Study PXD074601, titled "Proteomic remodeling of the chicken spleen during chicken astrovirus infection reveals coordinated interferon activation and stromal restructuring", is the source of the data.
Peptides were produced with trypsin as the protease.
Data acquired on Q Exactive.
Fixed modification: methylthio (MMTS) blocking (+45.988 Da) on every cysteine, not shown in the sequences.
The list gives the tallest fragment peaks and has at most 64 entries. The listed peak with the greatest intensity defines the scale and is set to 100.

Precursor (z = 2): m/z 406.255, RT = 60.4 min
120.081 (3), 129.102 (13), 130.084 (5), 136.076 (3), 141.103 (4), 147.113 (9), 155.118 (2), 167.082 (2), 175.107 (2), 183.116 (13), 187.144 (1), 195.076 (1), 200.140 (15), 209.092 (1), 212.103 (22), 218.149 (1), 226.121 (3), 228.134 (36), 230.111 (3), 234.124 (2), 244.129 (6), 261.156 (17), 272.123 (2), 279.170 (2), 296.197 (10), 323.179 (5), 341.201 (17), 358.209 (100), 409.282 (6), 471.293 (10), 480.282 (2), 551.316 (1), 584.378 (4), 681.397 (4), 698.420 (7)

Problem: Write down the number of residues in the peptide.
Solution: Residues: 7.

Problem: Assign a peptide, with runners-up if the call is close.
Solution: INLIPNK
Match confidence: very strong, 99%
Could also be: none close

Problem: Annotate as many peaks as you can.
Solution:
mz,ion
129.10,y1-H2O
130.08,y1-NH3
147.11,y1
200.14,a2
212.10,internal PN
228.13,b2
244.13,y2-NH3
261.16,y2
341.20,y6-NH3^2
358.21,y3
471.29,y4
584.38,y5
681.40,y6-NH3
698.42,y6

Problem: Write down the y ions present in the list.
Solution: y1, y2, y3, y4, y5 and y6.

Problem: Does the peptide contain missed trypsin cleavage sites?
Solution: Count: 0.

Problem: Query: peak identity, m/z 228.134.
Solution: m/z 228.134 represents b2, namely the first 2 residues (IN), charge 1+.

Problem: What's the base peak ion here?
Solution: m/z 358.209 is identified as y3, representing the last 3 residues (PNK), charge 1+.